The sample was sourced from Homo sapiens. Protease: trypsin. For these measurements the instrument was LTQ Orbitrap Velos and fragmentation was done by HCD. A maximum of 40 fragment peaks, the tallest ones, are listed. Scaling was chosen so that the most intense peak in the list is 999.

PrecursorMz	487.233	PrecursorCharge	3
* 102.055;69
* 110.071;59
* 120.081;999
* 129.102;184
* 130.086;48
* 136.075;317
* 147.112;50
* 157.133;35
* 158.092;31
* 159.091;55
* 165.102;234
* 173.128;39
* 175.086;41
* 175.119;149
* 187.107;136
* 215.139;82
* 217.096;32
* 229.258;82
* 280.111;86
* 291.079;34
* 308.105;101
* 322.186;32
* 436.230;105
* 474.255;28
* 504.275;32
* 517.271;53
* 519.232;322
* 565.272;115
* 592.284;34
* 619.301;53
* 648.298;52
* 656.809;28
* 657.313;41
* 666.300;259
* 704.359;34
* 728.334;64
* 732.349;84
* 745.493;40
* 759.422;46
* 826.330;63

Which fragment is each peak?
175.12 = y1+; 322.19 = y2+; 436.23 = y3+; 565.27 = y4+; 728.33 = y5+; 656.81 = y10++; 732.35 = b6+; 158.09 = y1-NH3+; 648.30 = y10-NH3++; 704.36 = a6+; 102.06 = immonium E; 120.08 = immonium F; 136.08 = immonium Y; 159.09 = immonium W; 657.31 = y10++ iso1

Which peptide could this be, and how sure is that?
#1 FWRGGQYENFR [near certain, 99%]

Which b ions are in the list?
b6.

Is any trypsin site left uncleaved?
Missed sites: 1, after R3.